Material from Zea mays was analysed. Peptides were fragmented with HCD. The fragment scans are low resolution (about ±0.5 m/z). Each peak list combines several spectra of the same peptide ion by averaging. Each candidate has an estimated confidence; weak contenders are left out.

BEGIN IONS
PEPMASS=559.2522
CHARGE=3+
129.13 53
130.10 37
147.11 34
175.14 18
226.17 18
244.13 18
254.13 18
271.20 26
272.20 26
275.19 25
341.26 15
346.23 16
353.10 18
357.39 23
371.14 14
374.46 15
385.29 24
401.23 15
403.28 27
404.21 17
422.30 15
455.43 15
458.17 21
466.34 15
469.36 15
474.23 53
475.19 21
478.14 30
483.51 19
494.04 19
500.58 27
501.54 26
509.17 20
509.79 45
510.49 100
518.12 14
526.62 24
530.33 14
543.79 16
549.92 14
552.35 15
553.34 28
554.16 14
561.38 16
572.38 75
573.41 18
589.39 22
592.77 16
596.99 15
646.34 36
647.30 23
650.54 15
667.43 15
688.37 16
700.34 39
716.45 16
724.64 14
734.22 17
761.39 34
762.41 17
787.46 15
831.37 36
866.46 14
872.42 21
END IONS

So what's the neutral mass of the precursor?
(m/z − 1.00728) × 3 = 1674.735 Da.

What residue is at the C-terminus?
Lysine, i.e. K.

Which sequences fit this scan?
NRWDQSQDGDAGAGAK
P(correct): 0.99
Runners-up: none

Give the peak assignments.
129.13	y1-H2O
147.11	y1
254.13	b2-NH3
271.20	b2
275.19	y3
346.23	y4
385.29	y5-H2O
403.28	y5
474.23	y6
475.19	y6+i
572.38	b4
573.41	b4+i
589.39	y7
646.34	y8
700.34	b5
761.39	y9
762.41	y9+i
787.46	b6

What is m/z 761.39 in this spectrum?
m/z 761.39 is identified as y9, representing the last 9 residues (DGDAGAGAK), charge 1+.

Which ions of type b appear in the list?
b2, b4, b5 and b6.

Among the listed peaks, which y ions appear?
y1, y3, y4, y5, y6, y7, y8 and y9.